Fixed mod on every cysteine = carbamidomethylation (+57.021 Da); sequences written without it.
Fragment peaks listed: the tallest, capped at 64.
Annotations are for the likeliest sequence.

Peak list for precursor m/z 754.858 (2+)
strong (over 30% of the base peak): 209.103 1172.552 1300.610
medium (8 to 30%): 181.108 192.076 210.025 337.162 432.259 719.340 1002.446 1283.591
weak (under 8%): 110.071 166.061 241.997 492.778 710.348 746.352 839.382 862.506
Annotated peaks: 110.071 (immonium H), 181.108 (a2), 209.103 (b2), 337.162 (b3), 432.259 (y4), 710.348 (y6), 719.340 (y12^2), 746.352 (precursor-17^2), 839.382 (y7), 1002.446 (y8), 1172.552 (y10), 1283.591 (y11-17), 1300.610 (y11)
Likeliest peptide: AHQGLYEYDAVSR
Confidence in the match: confident, 99%
Formula: C66H97N19O22 | Theoretical neutral mass: 1507.7056 Da | Backbone bonds with an ion: 7 of 12 | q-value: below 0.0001 | Neutral mass: 1507.701 Da

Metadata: The biological source of the sample is Pseudomonas putida KT2440. Recorded for this sample: strain: PaW85 (KT2440 isogenic); material: whole cells; genotype: truA deletion; medium: M9 glucose + casamino acids; time: mid-log phase. The peptides come from proteins digested with trypsin. The data come from LTQ Orbitrap XL.